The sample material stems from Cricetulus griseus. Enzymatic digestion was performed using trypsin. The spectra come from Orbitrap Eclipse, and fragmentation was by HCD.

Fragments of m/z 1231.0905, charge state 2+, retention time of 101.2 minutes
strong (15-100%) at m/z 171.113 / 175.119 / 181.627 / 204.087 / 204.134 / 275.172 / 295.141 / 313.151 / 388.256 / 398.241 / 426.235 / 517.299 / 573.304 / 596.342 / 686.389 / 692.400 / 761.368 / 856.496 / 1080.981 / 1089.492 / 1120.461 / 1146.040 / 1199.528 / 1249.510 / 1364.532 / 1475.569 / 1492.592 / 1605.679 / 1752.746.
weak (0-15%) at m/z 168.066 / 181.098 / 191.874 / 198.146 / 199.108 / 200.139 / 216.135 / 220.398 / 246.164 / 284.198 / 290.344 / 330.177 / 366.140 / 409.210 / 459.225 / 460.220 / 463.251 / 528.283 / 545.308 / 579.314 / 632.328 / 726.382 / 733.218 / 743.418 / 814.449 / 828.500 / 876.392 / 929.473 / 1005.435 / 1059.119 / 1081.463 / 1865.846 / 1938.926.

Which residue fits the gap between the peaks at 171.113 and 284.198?
Subtraction gives 113.085, which matches the residue mass of leucine or isoleucine (L/I) (113.084).

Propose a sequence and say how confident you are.
GIIPTNLFLQDEDEDEDELAGK, 99%

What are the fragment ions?
b2	171.113
int(PT-H2O)	181.098
int(PT)	199.108
y2	204.134
y3	275.172
b3	284.198
int(PTN-H2O)	295.141
int(PTN)	313.151
y4	388.256
int(IPTN)	426.235
y5	517.299
int(PTNLF)	573.304
b6-NH3	579.314
b6	596.342
y6	632.328
int(PTNLFL)	686.389
b7-NH3	692.400
y7	761.368
a8	828.500
b8	856.496
y8	876.392
y9	1005.435
y19-NH3++	1080.981
y19++	1089.492
y10	1120.461
y20++	1146.040
y11	1249.510
y12	1364.532
y13-NH3	1475.569
y13	1492.592
y14	1605.679
y15	1752.746
y16	1865.846

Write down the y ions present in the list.
y2, y3, y4, y5, y6, y7, y8, y9, y10, y11, y12, y13, y14, y15, y16, y19 and y20.

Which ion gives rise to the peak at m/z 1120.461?
m/z 1120.461, ion y10, the last 10 residues (DEDEDELAGK), charge 1+.